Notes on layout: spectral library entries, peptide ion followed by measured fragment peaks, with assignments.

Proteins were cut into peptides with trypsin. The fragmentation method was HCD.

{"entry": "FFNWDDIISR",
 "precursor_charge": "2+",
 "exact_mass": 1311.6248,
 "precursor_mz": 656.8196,
 "mass": [120.0795, 136.0748, 173.1275, 175.1169, 178.2501, 183.1475, 199.1790, 201.1234, 211.1455, 213.1584, 227.1736, 245.1288, 253.1889, 267.1478, 273.1325, 295.1437, 342.2005, 344.1386, 345.5591, 375.2261, 409.1867, 431.1830, 488.3134, 511.2751, 526.2660, 531.1951, 544.2530, 557.2623, 603.3460, 604.3405, 640.3118, 648.3123, 718.3734, 719.3667, 904.4538, 1001.4645, 1018.4937, 1112.5369, 1113.5540, 1165.5597],
 "relInt": [77, 10, 42, 12, 32, 11, 9, 17, 9, 7, 14, 10, 8, 85, 12, 27, 10, 8, 8, 12, 11, 16, 21, 7, 11, 10, 15, 9, 30, 11, 15, 31, 57, 17, 46, 14, 100, 19, 20, 14],
 "ann": ["immonium F", "", "internal IS-CO", "y1", "", "", "internal II-CO", "internal IS", "", "", "internal II", "", "", "a2", "", "b2", "internal DII", "", "", "", "b3", "", "y4", "", "", "", "", "", "y5", "", "", "p-NH3++", "y6", "", "y7", "y8-NH3", "y8", "", "", "y9"]}
Certainty: 0.99